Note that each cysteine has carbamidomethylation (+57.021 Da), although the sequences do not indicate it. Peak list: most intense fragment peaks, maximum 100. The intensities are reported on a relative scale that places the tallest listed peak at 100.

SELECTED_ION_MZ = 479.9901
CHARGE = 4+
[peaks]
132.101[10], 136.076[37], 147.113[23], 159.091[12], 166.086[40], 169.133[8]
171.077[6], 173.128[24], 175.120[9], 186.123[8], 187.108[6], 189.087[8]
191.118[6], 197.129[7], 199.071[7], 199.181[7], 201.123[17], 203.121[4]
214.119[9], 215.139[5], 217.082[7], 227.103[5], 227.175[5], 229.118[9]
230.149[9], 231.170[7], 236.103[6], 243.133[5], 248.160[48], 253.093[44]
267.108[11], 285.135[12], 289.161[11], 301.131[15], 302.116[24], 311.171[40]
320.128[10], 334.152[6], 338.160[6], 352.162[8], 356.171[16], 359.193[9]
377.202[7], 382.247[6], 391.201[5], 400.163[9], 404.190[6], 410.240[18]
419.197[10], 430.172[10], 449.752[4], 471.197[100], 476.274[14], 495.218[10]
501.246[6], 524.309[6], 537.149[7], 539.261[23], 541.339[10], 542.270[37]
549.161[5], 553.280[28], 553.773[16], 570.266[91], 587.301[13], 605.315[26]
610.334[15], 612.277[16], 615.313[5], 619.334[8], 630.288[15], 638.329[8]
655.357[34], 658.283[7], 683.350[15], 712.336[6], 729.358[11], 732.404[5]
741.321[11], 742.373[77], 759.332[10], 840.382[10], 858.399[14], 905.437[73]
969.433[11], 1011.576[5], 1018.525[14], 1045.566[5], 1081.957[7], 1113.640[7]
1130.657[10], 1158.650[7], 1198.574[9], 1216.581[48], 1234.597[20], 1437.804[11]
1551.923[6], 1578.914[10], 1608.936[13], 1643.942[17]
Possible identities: {"AFHDVIESLYHEVETK": 0.99}
Elemental formula: C87H129N21O28; Calculated mass: 1915.9316 Da; Explained intensity: 62%; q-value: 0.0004; Measured neutral mass: 1915.931 Da; Order taken from the database: A1-H3
Assignments: {"imm(Y)": 136.076, "y1": 147.113, "int SL-CO": 173.128, "int ES-CO": 189.087, "a2": 191.118, "int ES-H2O": 199.071, "int SL": 201.123, "int IE-CO": 215.139, "int ES": 217.082, "int EV": 229.118, "y2-H2O": 230.149, "b4 2+": 236.103, "int IE": 243.133, "y2": 248.160, "int HD": 253.093, "int HE": 267.108, "int FH": 285.135, "int YH": 301.131, "b3-H2O": 338.160, "int HDV": 352.162, "b3": 356.171, "y3-H2O": 359.193, "y3": 377.202, "y13 4+": 391.201, "int FHD": 400.163, "int YHE": 430.172, "b4": 471.197, "y4": 476.274, "int HEVE": 495.218, "y8-NH3 2+": 501.246, "a5": 542.270, "y9 2+": 553.280, "b5": 570.266, "y5-H2O": 587.301, "y5": 605.315, "a6": 655.357, "b6": 683.350, "b12-H2O 2+": 712.336, "y6": 742.373, "y7": 905.437, "y8": 1018.525, "y10-H2O": 1216.581, "y10": 1234.597}

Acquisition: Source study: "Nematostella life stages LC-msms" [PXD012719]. In terms of species, the sample is from Nematostella vectensis. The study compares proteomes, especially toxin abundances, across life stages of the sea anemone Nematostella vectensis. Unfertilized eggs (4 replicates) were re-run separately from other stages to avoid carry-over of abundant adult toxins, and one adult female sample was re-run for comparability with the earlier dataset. The proteins were cleaved with trypsin. The mass spectrometer used for acquisition was Q Exactive. Fragments with a clear isotope pattern were recalculated as singly charged ions.